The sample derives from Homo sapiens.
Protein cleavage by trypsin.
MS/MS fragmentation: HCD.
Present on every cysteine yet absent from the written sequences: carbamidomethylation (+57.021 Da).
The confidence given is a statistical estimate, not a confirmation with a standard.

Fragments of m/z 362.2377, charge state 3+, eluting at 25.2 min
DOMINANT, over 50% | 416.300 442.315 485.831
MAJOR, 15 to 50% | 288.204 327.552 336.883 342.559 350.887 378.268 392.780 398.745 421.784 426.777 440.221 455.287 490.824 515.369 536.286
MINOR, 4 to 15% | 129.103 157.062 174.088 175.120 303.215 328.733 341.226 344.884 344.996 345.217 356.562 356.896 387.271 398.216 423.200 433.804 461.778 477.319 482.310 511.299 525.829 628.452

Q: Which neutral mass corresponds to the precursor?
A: The neutral mass is 1083.691 Da, from (m/z − 1.00728) × 3.

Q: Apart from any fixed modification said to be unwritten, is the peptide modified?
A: No modification to report.

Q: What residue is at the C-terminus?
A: Lysine (K)

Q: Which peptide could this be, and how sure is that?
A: NSVRLVIRK
Match probability: 0.99

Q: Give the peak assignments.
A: y8 2+ (485.83), y3 (416.30), y7 2+ (442.32), y6 2+ (392.78), y4 (515.37), y1-H2O (129.10), y2 (303.22), a2 (174.09), p-NH3 3+ isotope (356.90), y7-NH3 2+ (433.80), y8-NH3 2+ (477.32), y5 (628.45), p-NH3 3+ (356.56)